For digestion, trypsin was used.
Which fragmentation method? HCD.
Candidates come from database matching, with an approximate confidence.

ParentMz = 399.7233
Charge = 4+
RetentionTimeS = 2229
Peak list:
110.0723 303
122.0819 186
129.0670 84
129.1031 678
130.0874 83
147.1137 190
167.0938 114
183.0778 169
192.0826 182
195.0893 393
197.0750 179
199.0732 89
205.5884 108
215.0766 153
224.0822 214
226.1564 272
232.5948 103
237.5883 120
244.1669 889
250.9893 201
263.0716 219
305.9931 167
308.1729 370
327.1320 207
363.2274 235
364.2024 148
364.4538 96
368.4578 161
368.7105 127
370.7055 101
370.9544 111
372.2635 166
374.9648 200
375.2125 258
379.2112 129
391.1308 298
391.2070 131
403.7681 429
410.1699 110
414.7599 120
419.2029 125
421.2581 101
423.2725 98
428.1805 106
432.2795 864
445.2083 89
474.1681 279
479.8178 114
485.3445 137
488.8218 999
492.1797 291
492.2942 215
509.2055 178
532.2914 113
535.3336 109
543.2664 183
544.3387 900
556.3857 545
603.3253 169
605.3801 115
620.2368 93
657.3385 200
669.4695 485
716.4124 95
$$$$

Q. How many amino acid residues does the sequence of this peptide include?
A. Residue count: 14.

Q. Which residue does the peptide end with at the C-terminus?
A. It is lysine (K).

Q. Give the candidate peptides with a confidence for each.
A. M(ox)DQTQLGHLALKPK [99%]

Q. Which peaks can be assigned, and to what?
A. 110.0723 (immonium H), 129.1031 (y1-H2O), 130.0874 (y1-NH3), 147.1137 (y1), 167.0938 (GH-CO internal), 195.0893 (GH internal), 199.0732 (b2-CH4SO), 226.1564 (y2-H2O), 244.1669 (y2), 263.0716 (b2), 308.1729 (LGH internal), 327.1320 (b3-CH4SO), 372.2635 (y3), 379.2112 (GHLA internal), 391.1308 (b3), 403.7681 (y7²⁺), 421.2581 (LGHL internal), 428.1805 (b4-CH4SO), 432.2795 (y8²⁺), 474.1681 (b4-H2O), 485.3445 (y4), 488.8218 (y9²⁺), 492.1797 (b4), 544.3387 (y10-NH3²⁺), 556.3857 (y5), 620.2368 (b5), 669.4695 (y6), 716.4124 (y13-NH3²⁺)

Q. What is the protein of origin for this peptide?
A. Circadian-associated transcriptional repressor (CIART, Q8N365), residues 232 to 245.

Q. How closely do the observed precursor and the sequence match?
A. +8.7 ppm, based on a calculated m/z of 399.7198.